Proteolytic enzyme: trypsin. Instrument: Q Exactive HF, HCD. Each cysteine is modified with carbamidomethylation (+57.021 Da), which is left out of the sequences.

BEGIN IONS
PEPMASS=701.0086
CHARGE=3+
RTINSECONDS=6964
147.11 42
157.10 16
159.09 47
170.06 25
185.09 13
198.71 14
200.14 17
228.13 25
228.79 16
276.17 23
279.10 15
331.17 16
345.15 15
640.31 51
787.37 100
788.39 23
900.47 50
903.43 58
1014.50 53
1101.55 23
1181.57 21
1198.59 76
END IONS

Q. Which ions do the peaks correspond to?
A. 147.11 [y1 +K] | 640.31 [y5] | 787.37 [y6 +F] | 900.47 [y7 +L] | 1014.50 [y8 +N] | 1101.55 [y9 +S] | 1198.59 [y10 +P] | 276.17 [b2 +FK] | 331.17 [b6(2+)] | 903.43 [b8 +QN] | 1181.57 [y10-NH3] | 157.10 [PS-CO internal] | 185.09 [PS internal] | 200.14 [NL-CO internal] | 228.13 [NL internal]

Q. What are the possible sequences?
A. FKVDGNQNPSNLFCFSVK (prob. 0.99)

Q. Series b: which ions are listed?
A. b2, b6 and b8.